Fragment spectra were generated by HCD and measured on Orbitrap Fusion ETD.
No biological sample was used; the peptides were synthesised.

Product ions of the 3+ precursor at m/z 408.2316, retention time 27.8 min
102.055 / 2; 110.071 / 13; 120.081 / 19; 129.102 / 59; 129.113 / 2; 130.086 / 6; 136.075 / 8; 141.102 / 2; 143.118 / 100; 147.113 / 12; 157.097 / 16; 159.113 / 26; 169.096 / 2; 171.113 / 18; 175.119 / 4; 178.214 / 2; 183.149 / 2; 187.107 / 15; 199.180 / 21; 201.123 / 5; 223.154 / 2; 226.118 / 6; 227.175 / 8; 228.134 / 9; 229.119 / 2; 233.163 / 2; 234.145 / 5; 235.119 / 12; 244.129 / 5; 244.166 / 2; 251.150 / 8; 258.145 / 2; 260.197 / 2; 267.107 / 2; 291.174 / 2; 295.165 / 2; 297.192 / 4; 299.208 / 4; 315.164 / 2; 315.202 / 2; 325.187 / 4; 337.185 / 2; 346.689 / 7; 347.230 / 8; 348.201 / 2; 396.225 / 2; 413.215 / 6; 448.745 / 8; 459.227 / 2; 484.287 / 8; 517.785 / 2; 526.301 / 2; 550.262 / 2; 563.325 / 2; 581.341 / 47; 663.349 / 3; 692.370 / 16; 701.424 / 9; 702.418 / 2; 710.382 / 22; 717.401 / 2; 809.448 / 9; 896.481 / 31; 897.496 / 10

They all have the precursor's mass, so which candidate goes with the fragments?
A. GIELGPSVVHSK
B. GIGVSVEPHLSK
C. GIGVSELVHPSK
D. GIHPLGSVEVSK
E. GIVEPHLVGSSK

Result: B, GIGVSVEPHLSK.

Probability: 99%
Fragment assignments: 102.055 (imm. E), 110.071 (imm. H), 129.102 (y1-H2O), 130.086 (y1-NH3), 143.118 (a2), 147.113 (y1), 157.097 (int GV), 159.113 (int VS-CO), 169.096 (int VS-H2O), 171.113 (b2), 187.107 (int VS), 201.123 (int LS), 223.154 (int HL-CO), 226.118 (int GVS-H2O), 228.134 (b3), 229.119 (int VE), 234.145 (y2), 235.119 (int PH), 244.129 (int GVS), 251.150 (int HL), 291.174 (y5++), 346.689 (y6-H2O++), 347.230 (y3), 348.201 (int PHL), 396.225 (b5-H2O), 448.745 (y8++), 484.287 (y4), 517.785 (y10-H2O++), 563.325 (y5-H2O), 581.341 (y5), 692.370 (y6-H2O), 710.382 (y6), 809.448 (y7), 896.481 (y8), 897.496 (y8 isotope)